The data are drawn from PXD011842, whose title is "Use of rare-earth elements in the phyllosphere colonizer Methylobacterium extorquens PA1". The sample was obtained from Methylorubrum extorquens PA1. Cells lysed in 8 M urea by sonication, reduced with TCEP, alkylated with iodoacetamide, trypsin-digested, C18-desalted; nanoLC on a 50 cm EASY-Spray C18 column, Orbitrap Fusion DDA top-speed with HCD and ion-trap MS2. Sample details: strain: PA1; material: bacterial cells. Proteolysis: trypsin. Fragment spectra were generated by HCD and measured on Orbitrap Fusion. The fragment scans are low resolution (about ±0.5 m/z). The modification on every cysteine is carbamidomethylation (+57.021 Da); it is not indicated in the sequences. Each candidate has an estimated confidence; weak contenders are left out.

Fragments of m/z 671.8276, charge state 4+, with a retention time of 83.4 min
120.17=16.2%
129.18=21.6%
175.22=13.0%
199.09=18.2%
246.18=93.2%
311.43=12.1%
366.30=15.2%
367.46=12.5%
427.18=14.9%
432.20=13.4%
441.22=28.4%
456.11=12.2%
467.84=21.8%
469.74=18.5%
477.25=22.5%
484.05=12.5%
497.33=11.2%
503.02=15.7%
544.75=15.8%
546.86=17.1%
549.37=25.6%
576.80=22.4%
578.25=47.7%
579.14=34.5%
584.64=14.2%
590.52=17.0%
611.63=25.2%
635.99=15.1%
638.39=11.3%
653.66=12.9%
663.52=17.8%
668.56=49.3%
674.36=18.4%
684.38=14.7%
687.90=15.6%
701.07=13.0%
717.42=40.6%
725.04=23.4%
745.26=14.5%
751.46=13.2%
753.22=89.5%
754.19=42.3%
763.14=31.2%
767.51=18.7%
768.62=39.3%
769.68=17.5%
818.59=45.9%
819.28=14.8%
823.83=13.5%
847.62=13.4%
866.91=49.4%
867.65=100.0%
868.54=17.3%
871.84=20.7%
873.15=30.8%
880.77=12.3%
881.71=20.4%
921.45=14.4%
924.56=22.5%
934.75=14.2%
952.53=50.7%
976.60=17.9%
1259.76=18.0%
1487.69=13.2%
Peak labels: y1+ +R 175.22, y2+ +A 246.18, y6++ 366.30, y9++ +FVD 546.86, y10++ +E 611.63, y12++ +VI 717.42, y13++ +A 753.22, y14++ +M 818.59, y15++ +P 866.91, b2+ +AG 129.18, b4+ +FR 432.20, b7+ +YGD 767.51, b8++ +N 441.22, b9+ +A 952.53, a9+ 924.56, imm. F 120.17
Sequence: AGFRYGDNAPMAVIEFVDRDVDAR, probability 0.99
PTMs: none | Molecular formula: C117H178N34O37S | Share of listed intensity explained: 35% | Protein match: Large ribosomal subunit protein bL17 (rplQ, A9W4R4) | Organism: Methylorubrum extorquens